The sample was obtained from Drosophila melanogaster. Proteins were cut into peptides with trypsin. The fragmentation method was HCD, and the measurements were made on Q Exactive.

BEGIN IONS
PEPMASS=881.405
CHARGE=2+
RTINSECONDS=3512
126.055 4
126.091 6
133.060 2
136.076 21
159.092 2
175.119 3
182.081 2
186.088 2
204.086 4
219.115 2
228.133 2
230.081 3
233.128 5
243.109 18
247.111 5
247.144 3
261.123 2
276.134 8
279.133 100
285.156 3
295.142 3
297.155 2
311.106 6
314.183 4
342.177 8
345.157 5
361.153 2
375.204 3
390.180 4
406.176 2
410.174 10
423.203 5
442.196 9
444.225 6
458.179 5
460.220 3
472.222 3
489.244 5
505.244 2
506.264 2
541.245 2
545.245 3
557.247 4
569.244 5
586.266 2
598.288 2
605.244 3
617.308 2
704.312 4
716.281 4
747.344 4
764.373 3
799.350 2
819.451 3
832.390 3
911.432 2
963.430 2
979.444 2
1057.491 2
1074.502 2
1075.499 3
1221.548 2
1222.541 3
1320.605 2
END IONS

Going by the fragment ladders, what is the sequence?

Precursor at m/z 881.405 and 2+, hence neutral mass 1760.795 Da.

We read the y series from the C-terminus, starting from water plus a proton (19.018):
y1 182.081: +163.063 = Y
y2 279.133: +97.052 = P
y3 442.196: +163.063 = Y
The gap from the last y ion to the whole peptide (MH+) is 1319.61, which corresponds to a stretch of undetermined residues

b series, read from the N-terminus, beginning at a proton (1.007):
b? 243.109: +242.102 = perhaps N + Q (order unknown)
b? 342.177: +99.068 = V
b? 489.244: +147.067 = F
b? 617.308: +128.064 = Q
b? 764.373: +147.065 = F
b? 911.432: +147.059 = F
b? 1074.502: +163.070 = Y
b? 1221.548: +147.046 = M(+15.99)
b? 1320.605: +99.057 = V
Beyond the last b ion, up to the whole peptide (MH+, less water): 423.19 = a stretch of undetermined residues

The steps fix [242.102]VFQFFYM[Oxidation]VYPY, where a mass stands for residues that they leave open.

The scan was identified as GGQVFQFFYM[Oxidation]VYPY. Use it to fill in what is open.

The gap of 242.102 is GGQ, calculated 242.102.
Peptide mass: 1760.791 Da (calculated).

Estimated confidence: 99%
Annotation: 136.076 [Y immonium]; 182.081 [y1]; 186.088 [int. GQ]; 219.115 [int. M[Oxidation]V-CO]; 228.133 [int. QV]; 243.109 [b3]; 247.111 [int. M[Oxidation]V]; 247.144 [int. VF]; 261.123 [y2-H2O]; 276.134 [int. FQ]; 279.133 [y2]; 285.156 [int. GQV]; 295.142 [int. FF]; 311.106 [int. YM[Oxidation]]; 314.183 [a4]; 342.177 [b4]; 375.204 [int. QVF]; 410.174 [int. YM[Oxidation]V]; 423.203 [int. FQF]; 442.196 [y3]; 472.222 [b5-NH3]; 489.244 [b5]; 586.266 [int. QFFY]; 605.244 [int. FFYM[Oxidation]]; 617.308 [b6]; 747.344 [b7-NH3]; 764.373 [b7]; 911.432 [b8]; 1074.502 [b9]; 1221.548 [b10]; 1320.605 [b11]